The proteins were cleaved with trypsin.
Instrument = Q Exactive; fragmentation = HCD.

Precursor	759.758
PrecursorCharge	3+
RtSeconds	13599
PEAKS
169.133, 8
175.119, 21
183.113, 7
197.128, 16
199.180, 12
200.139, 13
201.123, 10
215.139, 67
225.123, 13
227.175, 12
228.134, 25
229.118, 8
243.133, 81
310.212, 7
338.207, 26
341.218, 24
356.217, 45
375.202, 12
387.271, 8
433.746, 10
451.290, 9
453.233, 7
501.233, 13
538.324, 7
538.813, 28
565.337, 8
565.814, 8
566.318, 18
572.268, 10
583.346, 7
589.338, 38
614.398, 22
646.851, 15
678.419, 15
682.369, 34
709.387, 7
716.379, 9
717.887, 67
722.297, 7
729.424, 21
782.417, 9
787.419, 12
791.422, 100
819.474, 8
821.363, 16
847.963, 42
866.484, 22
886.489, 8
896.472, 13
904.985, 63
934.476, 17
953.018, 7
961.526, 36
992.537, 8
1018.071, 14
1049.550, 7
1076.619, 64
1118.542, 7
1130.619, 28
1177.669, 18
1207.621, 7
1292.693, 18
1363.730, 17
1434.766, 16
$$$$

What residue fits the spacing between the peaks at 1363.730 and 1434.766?
The separation is 71.036, consistent with alanine (A) at residue mass 71.037.

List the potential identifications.
ELLLNLFAADTPLHDGAVLVR (secure, 99%)

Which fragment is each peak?
m/z 175.119: y1 +R
m/z 387.271: y3 +LV
m/z 614.398: y6 +GAV
m/z 729.424: y7 +D
m/z 866.484: y8 +H
m/z 433.746: y8++
m/z 1076.619: y10 +PL
m/z 538.813: y10++
m/z 1177.669: y11 +T
m/z 589.338: y11++
m/z 1292.693: y12 +D
m/z 646.851: y12++
m/z 1363.730: y13 +A
m/z 682.369: y13++
m/z 1434.766: y14 +A
m/z 717.887: y14++
m/z 791.422: y15++ +F
m/z 847.963: y16++ +L
m/z 904.985: y17++ +N
m/z 961.526: y18++ +L
m/z 1018.071: y19++ +L
m/z 243.133: b2 +EL
m/z 356.217: b3 +L
m/z 583.346: b5 +LN
m/z 896.472: b17++
m/z 782.417: y15-H2O++
m/z 953.018: y18-NH3++
m/z 225.123: b2-H2O
m/z 338.207: b3-H2O
m/z 451.290: b4-H2O
m/z 565.337: b5-H2O
m/z 566.318: b5-NH3
m/z 678.419: b6-H2O
m/z 215.139: a2
m/z 199.180: int LL-CO
m/z 200.139: int LN-CO
m/z 227.175: int LL
m/z 228.134: int LN
m/z 341.218: int LLN
m/z 375.202: int NLF

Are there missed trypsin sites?
Missed cleavages: none.

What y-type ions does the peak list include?
y1, y3, y6, y7, y8, y10, y11, y12, y13, y14, y15, y16, y17, y18 and y19.

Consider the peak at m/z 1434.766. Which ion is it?
Ion y14 is the peak at m/z 1434.766: the last 14 residues (AADTPLHDGAVLVR), charge 1+.